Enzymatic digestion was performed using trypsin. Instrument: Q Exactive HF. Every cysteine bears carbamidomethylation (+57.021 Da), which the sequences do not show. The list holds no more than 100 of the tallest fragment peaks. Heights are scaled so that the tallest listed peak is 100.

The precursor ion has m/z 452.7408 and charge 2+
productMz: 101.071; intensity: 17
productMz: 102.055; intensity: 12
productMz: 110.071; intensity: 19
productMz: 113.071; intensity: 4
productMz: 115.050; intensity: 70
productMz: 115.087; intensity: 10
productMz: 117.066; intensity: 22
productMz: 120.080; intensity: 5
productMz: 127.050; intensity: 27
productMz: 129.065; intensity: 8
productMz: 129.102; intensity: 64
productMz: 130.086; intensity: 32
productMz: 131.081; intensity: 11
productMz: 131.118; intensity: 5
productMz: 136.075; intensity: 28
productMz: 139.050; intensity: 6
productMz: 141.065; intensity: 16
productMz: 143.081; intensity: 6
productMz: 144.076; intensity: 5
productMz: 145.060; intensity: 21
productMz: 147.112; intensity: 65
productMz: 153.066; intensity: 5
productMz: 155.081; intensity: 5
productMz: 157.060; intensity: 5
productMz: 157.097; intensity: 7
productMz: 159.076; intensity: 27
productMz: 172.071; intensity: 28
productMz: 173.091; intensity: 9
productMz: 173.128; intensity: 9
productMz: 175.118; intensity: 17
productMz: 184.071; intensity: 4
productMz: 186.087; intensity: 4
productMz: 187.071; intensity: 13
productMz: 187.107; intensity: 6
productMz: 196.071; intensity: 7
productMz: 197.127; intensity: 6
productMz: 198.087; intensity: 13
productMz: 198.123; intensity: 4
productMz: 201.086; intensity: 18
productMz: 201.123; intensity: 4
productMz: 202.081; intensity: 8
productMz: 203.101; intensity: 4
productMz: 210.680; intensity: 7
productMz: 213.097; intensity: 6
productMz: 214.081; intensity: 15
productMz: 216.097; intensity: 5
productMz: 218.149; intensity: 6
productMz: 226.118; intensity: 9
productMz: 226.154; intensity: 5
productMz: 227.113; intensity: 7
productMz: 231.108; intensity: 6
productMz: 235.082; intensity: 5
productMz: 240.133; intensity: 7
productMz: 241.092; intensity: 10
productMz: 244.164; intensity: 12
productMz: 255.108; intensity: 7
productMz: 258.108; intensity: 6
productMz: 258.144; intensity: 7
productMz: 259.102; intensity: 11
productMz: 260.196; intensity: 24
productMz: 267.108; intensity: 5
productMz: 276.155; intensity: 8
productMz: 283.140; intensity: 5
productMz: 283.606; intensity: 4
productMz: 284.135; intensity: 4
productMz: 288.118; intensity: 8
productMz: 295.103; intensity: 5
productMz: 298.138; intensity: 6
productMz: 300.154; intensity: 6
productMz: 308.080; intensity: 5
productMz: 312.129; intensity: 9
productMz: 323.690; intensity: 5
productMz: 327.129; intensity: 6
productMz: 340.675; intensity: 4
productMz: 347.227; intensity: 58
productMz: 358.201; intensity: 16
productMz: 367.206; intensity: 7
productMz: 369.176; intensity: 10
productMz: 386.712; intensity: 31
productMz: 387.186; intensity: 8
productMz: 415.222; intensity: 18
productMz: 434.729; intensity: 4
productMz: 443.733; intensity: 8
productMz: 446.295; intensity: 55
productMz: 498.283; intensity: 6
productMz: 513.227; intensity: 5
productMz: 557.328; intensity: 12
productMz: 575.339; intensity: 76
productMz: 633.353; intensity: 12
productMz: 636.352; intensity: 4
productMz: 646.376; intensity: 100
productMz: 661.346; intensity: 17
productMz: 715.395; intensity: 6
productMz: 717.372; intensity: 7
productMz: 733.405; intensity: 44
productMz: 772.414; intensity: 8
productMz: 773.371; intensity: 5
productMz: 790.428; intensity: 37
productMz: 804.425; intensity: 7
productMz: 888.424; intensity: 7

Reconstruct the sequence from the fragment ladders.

The precursor ion (m/z 452.7408, charge 2+) has a neutral mass of 903.467 Da.

Reading from the C-terminal end, the y series starts at water plus a proton (19.018):
y1 147.112: +128.094 = K
y2 260.196: +113.084 = L/I
y3 347.227: +87.031 = S
y4 446.295: +99.068 = V
y5 575.339: +129.044 = E
y6 646.376: +71.037 = A
y7 733.405: +87.029 = S
y8 790.428: +57.023 = G
MH+ - last y ion: 114.05 = a gap consistent with N, or G + G

With a proton (1.007) as the starting point, the b ladder from the N-terminus reads:
b? 115.050: +114.043 = a gap consistent with N, or G + G
b? 172.071: +57.021 = G
b? 259.102: +87.031 = S

Partial sequence: [114.043]GSAEVSLK. L stands for leucine or isoleucine, which have the same mass.

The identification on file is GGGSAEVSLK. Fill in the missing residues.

GG accounts for the 114.043 gap (calc. 114.043).
Calculated mass 903.466 Da; observed 903.467 Da.

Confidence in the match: 0.99
Matched peaks:
| m/z | ion |
|---|---|
| 102.055 | E immonium |
| 115.050 | b2+ |
| 117.066 | internal GS-CO |
| 127.050 | internal GS-H2O |
| 129.102 | y1-H2O+ |
| 130.086 | y1-NH3+ |
| 131.081 | internal SA-CO |
| 141.065 | internal SA-H2O |
| 144.076 | a3+ |
| 145.060 | internal GS |
| 147.112 | y1+ |
| 159.076 | internal SA |
| 172.071 | b3+ |
| 173.091 | internal AE-CO |
| 173.128 | internal SL-CO |
| 184.071 | internal GGS-H2O |
| 187.107 | internal VS |
| 198.087 | internal GSA-H2O |
| 201.086 | internal AE |
| 201.123 | internal SL |
| 202.081 | internal GGS |
| 216.097 | internal GSA |
| 231.108 | a4+ |
| 241.092 | b4-H2O+ |
| 259.102 | b4+ |
| 260.196 | y2+ |
| 288.118 | internal SAE |
| 300.154 | internal AEV |
| 312.129 | b5-H2O+ |
| 323.690 | y6++ |
| 347.227 | y3+ |
| 358.201 | y7-H2O++ |
| 367.206 | y7++ |
| 386.712 | y8-H2O++ |
| 387.186 | internal SAEV |
| 415.222 | y9-H2O++ |
| 443.733 | p-H2O++ |
| 446.295 | y4+ |
| 557.328 | y5-H2O+ |
| 575.339 | y5+ |
| 646.376 | y6+ |
| 715.395 | y7-H2O+ |
| 733.405 | y7+ |
| 772.414 | y8-H2O+ |
| 790.428 | y8+ |